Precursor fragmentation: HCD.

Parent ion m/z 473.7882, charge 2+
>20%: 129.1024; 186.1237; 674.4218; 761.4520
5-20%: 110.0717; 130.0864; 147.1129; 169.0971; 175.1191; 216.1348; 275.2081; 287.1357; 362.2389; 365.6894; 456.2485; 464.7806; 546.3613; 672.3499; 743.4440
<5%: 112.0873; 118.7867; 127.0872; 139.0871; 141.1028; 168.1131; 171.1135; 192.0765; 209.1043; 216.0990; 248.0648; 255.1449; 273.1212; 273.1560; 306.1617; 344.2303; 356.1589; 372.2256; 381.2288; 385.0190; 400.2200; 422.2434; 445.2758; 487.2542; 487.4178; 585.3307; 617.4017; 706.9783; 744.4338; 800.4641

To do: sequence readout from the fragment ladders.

For the precursor at m/z 473.7882 in charge state 2+, the neutral mass is 945.562 Da.

Beginning at water plus a proton (19.018), read the y ions from the C-terminus:
y1 147.1129: +128.0951 = K
y2 275.2081: +128.0952 = K
y3 362.2389: +87.0308 = S
y5 546.3613: +184.1224 = a gap that fits A + L/I (order open)
y6 617.4017: +71.0404 = A
y7 674.4218: +57.0201 = G
y8 761.4520: +87.0302 = S
The gap from the last y ion to the whole peptide (MH+) is 185.12, which corresponds to a gap that fits G + K (order open)

b ions, from the N-terminus, starting at a proton (1.007):
b2 186.1237: +185.1164 = a gap that fits G + K (order open)
b3 273.1560: +87.0323 = S
b(n) 585.3307: +312.1747 = a stretch that the mass alone does not identify
b(n) 800.4641: +215.1334 = a gap that fits K + S (order open)
Final b -> MH+ less water: 128.09 = K

Partial sequence: (185.1164 Da)SGA(184.1224 Da)SKK.

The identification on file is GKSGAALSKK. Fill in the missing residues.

185.1164 = GK (calculated 185.116)
184.1224 = AL (calculated 184.121)
Whole peptide: calculated 945.561 Da, measured 945.562.

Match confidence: firm, 99%
Peaks accounted for: [(129.1024, "y1-18"), (761.4520, "y8"), (186.1237, "b2"), (674.4218, "y7"), (147.1129, "y1"), (464.7806, "precursor-18^2"), (743.4440, "y8-18"), (362.2389, "y3"), (130.0864, "y1-17"), (216.1348, "internal KS"), (287.1357, "internal SGAA"), (275.2081, "y2"), (546.3613, "y5"), (169.0971, "b2-17"), (255.1449, "b3-18"), (273.1560, "b3"), (445.2758, "y9^2"), (800.4641, "b9"), (372.2256, "y8-18^2"), (617.4017, "y6"), (381.2288, "y8^2"), (585.3307, "b7"), (344.2303, "y3-18"), (216.0990, "internal SGA"), (168.1131, "b2-18")]